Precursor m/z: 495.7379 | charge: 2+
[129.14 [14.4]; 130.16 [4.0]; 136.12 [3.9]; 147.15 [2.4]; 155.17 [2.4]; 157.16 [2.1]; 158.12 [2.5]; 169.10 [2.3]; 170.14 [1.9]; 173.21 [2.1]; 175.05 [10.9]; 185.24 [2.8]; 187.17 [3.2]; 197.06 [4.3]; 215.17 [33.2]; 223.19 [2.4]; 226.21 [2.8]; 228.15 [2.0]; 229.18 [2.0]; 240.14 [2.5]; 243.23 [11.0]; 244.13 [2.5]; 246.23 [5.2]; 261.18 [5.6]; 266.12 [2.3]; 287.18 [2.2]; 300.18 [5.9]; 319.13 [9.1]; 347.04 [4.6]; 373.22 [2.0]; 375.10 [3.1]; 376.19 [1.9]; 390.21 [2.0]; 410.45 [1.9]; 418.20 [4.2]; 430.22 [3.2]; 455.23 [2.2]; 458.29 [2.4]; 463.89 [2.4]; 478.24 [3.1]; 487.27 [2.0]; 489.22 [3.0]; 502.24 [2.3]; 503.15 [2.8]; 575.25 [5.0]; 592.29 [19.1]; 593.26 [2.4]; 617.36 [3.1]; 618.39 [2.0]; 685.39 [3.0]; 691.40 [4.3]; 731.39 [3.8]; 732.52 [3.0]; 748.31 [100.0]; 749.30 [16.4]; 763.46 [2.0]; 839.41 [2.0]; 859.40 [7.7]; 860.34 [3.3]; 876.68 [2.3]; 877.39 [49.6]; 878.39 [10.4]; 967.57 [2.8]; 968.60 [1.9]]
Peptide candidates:
1. QNMQNDIK [about even]
2. EEAEREAR at M+1 [less likely]
3. NQMQNDIK [less likely]
Observed mass: 989.461 Da
Marked peaks, assuming the first:
[129.14 [14.4] <y1-H2O>; 130.16 [4.0] <?>; 136.12 [3.9] <?>; 147.15 [2.4] <y1>; 155.17 [2.4] <?>; 157.16 [2.1] <?>; 158.12 [2.5] <?>; 169.10 [2.3] <?>; 170.14 [1.9] <?>; 173.21 [2.1] <?>; 175.05 [10.9] <?>; 185.24 [2.8] <?>; 187.17 [3.2] <?>; 197.06 [4.3] <?>; 215.17 [33.2] <a2>; 223.19 [2.4] <?>; 226.21 [2.8] <b2-NH3>; 228.15 [2.0] <?>; 229.18 [2.0] <?>; 240.14 [2.5] <?>; 243.23 [11.0] <b2>; 244.13 [2.5] <?>; 246.23 [5.2] <?>; 261.18 [5.6] <?>; 266.12 [2.3] <?>; 287.18 [2.2] <?>; 300.18 [5.9] <?>; 319.13 [9.1] <?>; 347.04 [4.6] <?>; 373.22 [2.0] <?>; 375.10 [3.1] <?>; 376.19 [1.9] <?>; 390.21 [2.0] <?>; 410.45 [1.9] <?>; 418.20 [4.2] <?>; 430.22 [3.2] <?>; 455.23 [2.2] <?>; 458.29 [2.4] <?>; 463.89 [2.4] <?>; 478.24 [3.1] <?>; 487.27 [2.0] <?>; 489.22 [3.0] <y4>; 502.24 [2.3] <b4>; 503.15 [2.8] <?>; 575.25 [5.0] <?>; 592.29 [19.1] <?>; 593.26 [2.4] <?>; 617.36 [3.1] <y5>; 618.39 [2.0] <?>; 685.39 [3.0] <?>; 691.40 [4.3] <?>; 731.39 [3.8] <?>; 732.52 [3.0] <?>; 748.31 [100.0] <y6>; 749.30 [16.4] <y6 iso1>; 763.46 [2.0] <?>; 839.41 [2.0] <?>; 859.40 [7.7] <?>; 860.34 [3.3] <?>; 876.68 [2.3] <?>; 877.39 [49.6] <?>; 878.39 [10.4] <?>; 967.57 [2.8] <?>; 968.60 [1.9] <?>]

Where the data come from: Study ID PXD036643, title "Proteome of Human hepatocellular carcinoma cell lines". Organism of origin: Homo sapiens. Sample conditions: run type: fraction series; strain: HCCLM3; material: cultured cells; health: hepatocellular carcinoma; medium: DMEM with 10% fetal bovine serum; extract: whole-cell lysate tryptic peptides, high-pH reversed-phase fractionated; fraction: 5. The proteins were cleaved with trypsin. The instrument was Q Exactive HF, and the fragmentation method was HCD. Fragments were measured at unit resolution, so match them within 0.5 m/z.